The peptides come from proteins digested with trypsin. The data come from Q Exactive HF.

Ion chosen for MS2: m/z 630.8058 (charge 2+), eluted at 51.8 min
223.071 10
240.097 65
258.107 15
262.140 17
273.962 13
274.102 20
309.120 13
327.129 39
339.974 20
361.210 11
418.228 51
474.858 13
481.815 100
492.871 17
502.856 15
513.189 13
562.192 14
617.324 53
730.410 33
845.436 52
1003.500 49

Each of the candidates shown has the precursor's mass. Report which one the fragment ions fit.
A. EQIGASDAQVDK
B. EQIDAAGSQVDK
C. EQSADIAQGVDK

The answer is C.

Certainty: 0.99
Peak labels: 240.097 (b2-H2O) | 617.324 (y6) | 845.436 (y8) | 418.228 (y4) | 1003.500 (y10) | 327.129 (b3-H2O) | 730.410 (y7) | 274.102 (internal-SAD) | 262.140 (y2) | 258.107 (b2) | 513.189 (b5-H2O) | 361.210 (y3)